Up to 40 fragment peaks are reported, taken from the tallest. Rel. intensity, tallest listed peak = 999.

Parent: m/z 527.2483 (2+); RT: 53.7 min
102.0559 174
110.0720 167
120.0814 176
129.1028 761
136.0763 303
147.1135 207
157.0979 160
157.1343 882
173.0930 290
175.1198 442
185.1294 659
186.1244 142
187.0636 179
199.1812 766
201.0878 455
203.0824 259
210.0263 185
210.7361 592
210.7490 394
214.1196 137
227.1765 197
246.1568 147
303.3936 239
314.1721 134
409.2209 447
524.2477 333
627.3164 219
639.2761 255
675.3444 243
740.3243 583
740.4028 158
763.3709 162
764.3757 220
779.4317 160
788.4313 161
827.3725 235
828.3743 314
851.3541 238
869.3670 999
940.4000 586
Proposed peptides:
  LAETDDYAR | near certain
Modified residues: none
Formula: C44H68N12O18
Precursor mass error: +4.4 ppm
Explained intensity: 52%
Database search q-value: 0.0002
Observed mass: 1052.482 Da
Ion assignments:
102.0559 174 imm(E)
110.0720 167 unassigned
120.0814 176 unassigned
129.1028 761 unassigned
136.0763 303 imm(Y)
147.1135 207 unassigned
157.0979 160 unassigned
157.1343 882 a2
173.0930 290 int(AE-CO)
175.1198 442 y1
185.1294 659 b2
186.1244 142 unassigned
187.0636 179 unassigned
199.1812 766 unassigned
201.0878 455 int(AE)
203.0824 259 unassigned
210.0263 185 unassigned
210.7361 592 unassigned
210.7490 394 unassigned
214.1196 137 unassigned
227.1765 197 unassigned
246.1568 147 y2
303.3936 239 unassigned
314.1721 134 b3
409.2209 447 y3
524.2477 333 y4
627.3164 219 unassigned
639.2761 255 y5
675.3444 243 unassigned
740.3243 583 y6
740.4028 158 unassigned
763.3709 162 unassigned
764.3757 220 unassigned
779.4317 160 unassigned
788.4313 161 unassigned
827.3725 235 unassigned
828.3743 314 unassigned
851.3541 238 y7-H2O
869.3670 999 y7
940.4000 586 y8

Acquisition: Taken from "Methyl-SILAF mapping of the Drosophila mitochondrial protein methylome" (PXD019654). The origin of the sample is Drosophila melanogaster. Proteins were cut into peptides with trypsin. Precursors were fragmented using HCD.